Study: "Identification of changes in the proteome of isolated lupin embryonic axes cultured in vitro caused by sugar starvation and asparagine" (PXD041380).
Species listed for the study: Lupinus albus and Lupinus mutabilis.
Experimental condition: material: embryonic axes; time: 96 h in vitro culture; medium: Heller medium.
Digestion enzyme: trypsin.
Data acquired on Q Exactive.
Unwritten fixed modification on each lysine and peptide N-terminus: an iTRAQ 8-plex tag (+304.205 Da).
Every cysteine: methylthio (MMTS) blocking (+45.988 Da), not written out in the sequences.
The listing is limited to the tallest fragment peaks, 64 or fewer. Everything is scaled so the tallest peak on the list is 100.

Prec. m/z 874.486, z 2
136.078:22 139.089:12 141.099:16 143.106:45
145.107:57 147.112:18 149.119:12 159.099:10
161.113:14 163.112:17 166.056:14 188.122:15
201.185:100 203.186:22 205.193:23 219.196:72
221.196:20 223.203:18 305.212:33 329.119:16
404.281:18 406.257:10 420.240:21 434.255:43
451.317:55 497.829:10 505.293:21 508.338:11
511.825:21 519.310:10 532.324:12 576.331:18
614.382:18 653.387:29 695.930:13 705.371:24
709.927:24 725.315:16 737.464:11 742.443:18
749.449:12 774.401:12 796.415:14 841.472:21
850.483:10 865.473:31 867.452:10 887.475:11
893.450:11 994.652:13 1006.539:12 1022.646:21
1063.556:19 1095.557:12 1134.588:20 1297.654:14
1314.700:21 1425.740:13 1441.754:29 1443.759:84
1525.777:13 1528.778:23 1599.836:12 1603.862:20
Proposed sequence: EAAESTLGAYK [very high]
PTMs: only the fixed ones
Molecular formula: C63[13C]14H126N18[15N]2O25
Bond coverage: 9 of 10
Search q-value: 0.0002
Neutral mass: 1746.957 Da
Order not shown by the fragments: S5-T6
Interpreted peaks: 136.078 imm(Y), 305.212 tag ion, 406.257 a1, 434.255 b1, 451.317 y1, 505.293 b2, 576.331 b3, 614.382 y2, 705.371 b4, 742.443 y4, 774.401 b5-H2O, 865.473 p-H2O^2, 893.450 b6, 1006.539 b7, 1063.556 b8, 1134.588 b9, 1297.654 b10